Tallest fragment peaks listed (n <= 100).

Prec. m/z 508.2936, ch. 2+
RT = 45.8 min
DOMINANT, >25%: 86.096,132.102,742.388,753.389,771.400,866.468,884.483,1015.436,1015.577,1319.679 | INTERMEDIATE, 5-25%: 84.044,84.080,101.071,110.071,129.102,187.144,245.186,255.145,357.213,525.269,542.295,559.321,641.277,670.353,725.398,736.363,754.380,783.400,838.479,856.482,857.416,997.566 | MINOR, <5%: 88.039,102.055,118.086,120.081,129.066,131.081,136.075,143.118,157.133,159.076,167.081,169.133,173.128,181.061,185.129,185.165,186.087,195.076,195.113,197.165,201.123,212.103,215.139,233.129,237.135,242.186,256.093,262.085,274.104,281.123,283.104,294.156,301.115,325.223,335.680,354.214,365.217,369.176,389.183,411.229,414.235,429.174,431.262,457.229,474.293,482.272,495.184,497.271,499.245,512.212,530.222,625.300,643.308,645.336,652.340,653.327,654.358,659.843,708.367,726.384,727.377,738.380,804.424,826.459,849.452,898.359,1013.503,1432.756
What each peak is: {"y1 +I": 132.10, "y2 +I": 245.19, "y4 +QT": 474.29, "b2 +KI": 242.19, "b3 +D": 357.21, "b4 +G": 414.24, "b5 +Q": 542.30, "b6 +Q": 670.35, "b6(2+)": 335.68, "b7 +T": 771.40, "b8 +I": 884.48, "b5-NH3": 525.27, "b6-H2O": 652.34, "b6-NH3": 653.33, "b7-H2O": 753.39, "b7-NH3": 754.38, "b8-H2O": 866.47, "parent": 1015.58, "GQ internal": 186.09, "TI-CO internal": 187.14, "TI internal": 215.14, "DGQ internal": 301.12, "DGQQ internal": 429.17, "imm(Q-NH3)": 84.04, "imm(K-NH3)": 84.08, "imm(L/I)": 86.10, "imm(D)": 88.04, "imm(Q)": 101.07}
Candidates, best first:
* KIDGQQTII, 0.99
Elemental formula: C44H78N12O15 | Calculated monoisotopic mass: 1014.5710 Da | Error: +1.7 ppm | Matched intensity: 62% | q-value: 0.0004 | Protein match: F-actin-capping protein subunit alpha-2 (CAPZA2, P47755) | Location: 147-155 | Organism: Homo sapiens | Measured neutral mass: 1014.573 Da | Stretches of unproven order: K1-I2
Looks chimeric with: ASDPYQVHV [z=2] - y1 118.09, b2 159.08, y2 255.15, b3 274.10, y3 354.21, y4 482.27, y5 645.34, y6 742.39, y7 857.42

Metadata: Source organism: Homo sapiens. Sample conditions: run type: fraction series; strain: SK-N-MC expressing HLA-A*02:01; material: cells; health: Ewing sarcoma; treatment: untreated; extract: HLA class I peptides (bb7.2 immunoprecipitation); fraction: 6. No digest: the peptides were measured without adding a protease. Note that the instrument was Orbitrap Fusion.